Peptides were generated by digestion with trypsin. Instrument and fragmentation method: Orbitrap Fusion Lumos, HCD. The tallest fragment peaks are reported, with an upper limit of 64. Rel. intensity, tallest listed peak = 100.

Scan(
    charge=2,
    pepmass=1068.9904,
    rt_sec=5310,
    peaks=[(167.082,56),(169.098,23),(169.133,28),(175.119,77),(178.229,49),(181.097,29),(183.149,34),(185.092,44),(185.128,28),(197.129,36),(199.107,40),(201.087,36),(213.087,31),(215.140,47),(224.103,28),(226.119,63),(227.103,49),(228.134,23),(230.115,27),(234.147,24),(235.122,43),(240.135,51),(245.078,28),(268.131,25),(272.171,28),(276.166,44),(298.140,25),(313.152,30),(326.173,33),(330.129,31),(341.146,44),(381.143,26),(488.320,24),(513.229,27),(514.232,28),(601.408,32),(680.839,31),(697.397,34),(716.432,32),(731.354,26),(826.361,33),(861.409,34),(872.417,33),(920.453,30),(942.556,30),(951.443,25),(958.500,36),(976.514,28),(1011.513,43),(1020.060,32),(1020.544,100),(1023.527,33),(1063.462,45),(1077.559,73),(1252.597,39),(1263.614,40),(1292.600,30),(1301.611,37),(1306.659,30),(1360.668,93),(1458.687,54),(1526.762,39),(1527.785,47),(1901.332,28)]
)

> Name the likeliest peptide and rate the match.
#1 [Gln->pyro-Glu]-QSLNSPS[Phospho]PGETEMDLLVTR | 90%

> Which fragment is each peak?
175.119 y1+, 276.166 y2+, 488.320 y4+, 601.408 y5+, 716.432 y6+, 976.514 y8+, 1077.559 y9+, 1263.614 y11+, 1360.668 y12+, 680.839 y12++, 513.229 b5+, 958.500 y8-H2O+, 1526.762 y14-H3PO4+, 1063.462 b11-H3PO4+

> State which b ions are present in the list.
b5.